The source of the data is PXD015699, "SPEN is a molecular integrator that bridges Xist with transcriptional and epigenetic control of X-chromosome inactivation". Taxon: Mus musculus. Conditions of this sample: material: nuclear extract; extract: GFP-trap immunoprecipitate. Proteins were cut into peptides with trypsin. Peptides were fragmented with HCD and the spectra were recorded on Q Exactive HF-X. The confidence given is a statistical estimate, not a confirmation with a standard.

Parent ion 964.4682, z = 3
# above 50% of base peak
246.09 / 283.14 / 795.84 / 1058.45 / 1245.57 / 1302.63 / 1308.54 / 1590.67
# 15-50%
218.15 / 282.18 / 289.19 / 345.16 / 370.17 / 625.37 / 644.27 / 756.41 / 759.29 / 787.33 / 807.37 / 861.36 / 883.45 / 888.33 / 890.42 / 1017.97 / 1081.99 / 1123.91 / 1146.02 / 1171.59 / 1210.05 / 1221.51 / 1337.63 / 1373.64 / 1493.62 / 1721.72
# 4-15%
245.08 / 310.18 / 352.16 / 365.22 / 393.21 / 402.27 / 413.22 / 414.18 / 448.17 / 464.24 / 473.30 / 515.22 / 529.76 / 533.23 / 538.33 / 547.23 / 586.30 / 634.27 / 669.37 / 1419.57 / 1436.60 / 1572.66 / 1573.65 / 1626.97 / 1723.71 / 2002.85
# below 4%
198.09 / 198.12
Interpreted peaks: 218.15 y2 +AK; 289.19 y3 +A; 402.27 y4 +L; 473.30 y5 +A; 365.22 y7 2+ +QQ; 245.08 b2 +DE; 1081.99 b17 2+; 1146.02 b18 2+ +Q; 1210.05 b19 2+ +Q; 1245.57 b20 2+ +A; 1337.63 b22 2+ +LA
Best candidate: DELQSERNYLWREENAEQQALAAK 90%
Modified residues: none; Calculated mass: 2890.3846 Da; Precursor error: -0.6 ppm; Matched intensity: 19%; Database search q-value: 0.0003; From protein: Structural maintenance of chromosomes protein 3 (Smc3, Q9CW03); Position in protein: 463-486; Neutral mass: 2890.383 Da; Order not fixed by the main ion series: D1-E2, L3-E17, A23-K24
Probably mixed in: MNVCVSKQPAIMPGQSYGLEDGSCSYK, 3+, precursor 964.77. Ions: 246.09 b2; 310.18 y2; 345.16 b3; 448.17 b4; 634.27 b6; 644.27 y6; 890.42 b8; 1058.45 y10; 1171.59 b11; 1221.51 y11; 1308.54 y12; 1436.60 y13; 1493.62 y14; 1590.67 y15; 1721.72 y16